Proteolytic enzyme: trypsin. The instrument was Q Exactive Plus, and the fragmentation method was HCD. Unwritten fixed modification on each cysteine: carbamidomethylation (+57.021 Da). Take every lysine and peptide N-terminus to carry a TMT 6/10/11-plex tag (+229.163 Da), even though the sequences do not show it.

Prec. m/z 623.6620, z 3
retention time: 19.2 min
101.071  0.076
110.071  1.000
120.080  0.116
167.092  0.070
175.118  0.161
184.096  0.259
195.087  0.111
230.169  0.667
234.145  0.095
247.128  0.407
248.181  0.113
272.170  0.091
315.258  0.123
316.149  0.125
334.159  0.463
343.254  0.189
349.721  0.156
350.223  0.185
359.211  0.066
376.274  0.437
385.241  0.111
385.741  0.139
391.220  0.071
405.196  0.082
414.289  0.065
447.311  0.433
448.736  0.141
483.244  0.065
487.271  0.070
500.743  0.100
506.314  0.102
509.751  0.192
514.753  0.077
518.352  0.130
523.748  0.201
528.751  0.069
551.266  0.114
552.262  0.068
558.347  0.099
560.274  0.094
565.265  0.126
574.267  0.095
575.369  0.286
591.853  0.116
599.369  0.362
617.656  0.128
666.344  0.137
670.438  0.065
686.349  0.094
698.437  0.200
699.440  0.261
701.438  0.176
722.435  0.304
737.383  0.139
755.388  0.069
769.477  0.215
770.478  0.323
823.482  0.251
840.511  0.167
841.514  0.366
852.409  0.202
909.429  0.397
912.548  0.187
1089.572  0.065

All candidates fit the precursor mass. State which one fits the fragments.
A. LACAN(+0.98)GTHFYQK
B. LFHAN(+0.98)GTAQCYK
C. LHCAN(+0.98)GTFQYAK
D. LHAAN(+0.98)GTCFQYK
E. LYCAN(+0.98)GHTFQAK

E; LYCAN(+0.98)GHTFQAK. Compare the matched b and y ions: 3 for A, 2 for B, 3 for C, 2 for D and 13 for E.

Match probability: 0.99
Fragment matches: 101.07 -> immonium Q | 110.07 -> immonium H | 120.08 -> immonium F | 167.09 -> int(GH-28) | 195.09 -> int(GH) | 230.17 -> tag ion | 315.26 -> a1 | 343.25 -> b1 | 376.27 -> y1 | 447.31 -> y2 | 506.31 -> b2 | 523.75 -> b7^2 | 558.35 -> y3-17 | 565.27 -> b8-18^2 | 574.27 -> b8^2 | 575.37 -> y3 | 617.66 -> precursor-18^3 | 666.34 -> b3 | 722.44 -> y4 | 737.38 -> b4 | 823.48 -> y5 | 852.41 -> b5 | 909.43 -> b6